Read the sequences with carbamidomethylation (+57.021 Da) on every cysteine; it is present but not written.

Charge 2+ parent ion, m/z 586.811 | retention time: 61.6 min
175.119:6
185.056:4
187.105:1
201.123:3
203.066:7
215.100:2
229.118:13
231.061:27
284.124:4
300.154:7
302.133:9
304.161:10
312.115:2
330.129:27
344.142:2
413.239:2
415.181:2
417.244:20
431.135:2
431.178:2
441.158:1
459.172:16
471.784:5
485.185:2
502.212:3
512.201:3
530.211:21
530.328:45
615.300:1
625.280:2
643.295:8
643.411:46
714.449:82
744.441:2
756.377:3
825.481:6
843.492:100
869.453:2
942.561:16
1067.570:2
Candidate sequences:
- DDVEAILLER	confident
Modifications: none; Elemental formula: C50H85N13O19; Matched intensity: 97%; Protein match: Pre-mRNA-splicing factor cwf12 (cwf12, O74370); Position in protein: 198-207; Organism: Schizosaccharomyces pombe; Measured neutral mass: 1171.607 Da; Residues whose order the peaks leave open: none
Interpreted peaks:
y1 175.119
y2 304.161
y3 417.244
y4 530.328
y5 643.411
y6 714.449
y7 843.492
y8 942.561
y8^2+ 471.784
b2 231.061
b3 330.129
b4 459.172
b5 530.211
b6 643.295
b7 756.377
b8 869.453
y7-H2O 825.481
b3-H2O 312.115
b4-H2O 441.158
b5-H2O 512.201
b6-H2O 625.280
a2 203.066
a3 302.133
a4 431.178
a5 502.212
a6 615.300
internal-VE-CO 201.123
internal-DV 215.100
internal-VE 229.118
internal-VEA 300.154
internal-DVE 344.142
internal-VEAI 413.239
internal-DVEA 415.181

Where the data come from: Sampled organism(s): Schizosaccharomyces pombe. enzyme=trypsin. Acquisition details: instrument LTQ Orbitrap Elite, fragmentation HCD.